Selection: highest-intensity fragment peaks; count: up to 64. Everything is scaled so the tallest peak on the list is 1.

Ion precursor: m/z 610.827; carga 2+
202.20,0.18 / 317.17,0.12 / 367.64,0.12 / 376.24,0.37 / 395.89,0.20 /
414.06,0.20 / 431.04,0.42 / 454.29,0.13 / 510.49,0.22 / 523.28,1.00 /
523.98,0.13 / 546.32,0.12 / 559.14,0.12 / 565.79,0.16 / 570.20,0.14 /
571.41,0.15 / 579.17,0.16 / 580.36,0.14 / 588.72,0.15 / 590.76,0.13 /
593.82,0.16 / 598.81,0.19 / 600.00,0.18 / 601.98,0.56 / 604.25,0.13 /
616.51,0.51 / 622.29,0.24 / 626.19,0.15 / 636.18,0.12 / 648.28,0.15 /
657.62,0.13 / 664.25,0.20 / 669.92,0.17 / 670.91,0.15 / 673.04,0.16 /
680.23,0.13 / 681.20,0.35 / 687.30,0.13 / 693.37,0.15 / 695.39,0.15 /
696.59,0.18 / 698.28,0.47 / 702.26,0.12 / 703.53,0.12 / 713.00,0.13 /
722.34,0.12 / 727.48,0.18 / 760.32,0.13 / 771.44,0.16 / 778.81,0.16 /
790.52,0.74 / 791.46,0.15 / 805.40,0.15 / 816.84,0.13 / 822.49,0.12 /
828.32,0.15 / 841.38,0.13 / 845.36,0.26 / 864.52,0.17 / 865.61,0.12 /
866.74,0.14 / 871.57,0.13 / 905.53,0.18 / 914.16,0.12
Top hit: NSNDPAVFK[TMT6plex] (99%)
Modified residues: a TMT 6/10/11-plex tag on K9
Chemical formula: C51[13C]4H86N13[15N]O17
Share of listed intensity explained: 42%
Bond coverage: 7 of 8
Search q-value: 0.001
Protein match: Platelet endothelial cell adhesion molecule (PECAM1, P16284)
Residues: 457-465
Observed mass: 1219.639 Da
Peak assignments:
| m/z | ion |
|---|---|
| 376.24 | y1 |
| 395.89 | y5++ |
| 414.06 | b4-NH3 |
| 431.04 | b4 |
| 510.49 | y7++ |
| 523.28 | y2 |
| 601.98 | p-H2O++ |
| 622.29 | y3 |
| 680.23 | b7-H2O |
| 693.37 | y4 |
| 698.28 | b7 |
| 790.52 | y5 |
| 791.46 | y5 M+1 |
| 828.32 | b8-NH3 |
| 845.36 | b8 |
| 905.53 | y6 |

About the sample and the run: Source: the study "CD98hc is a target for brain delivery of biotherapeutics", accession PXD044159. Sample origin: Homo sapiens. Digestion: trypsin. Spectra were recorded on Orbitrap Fusion using CID fragmentation. Fragments were measured at unit resolution, so match them within 0.5 m/z.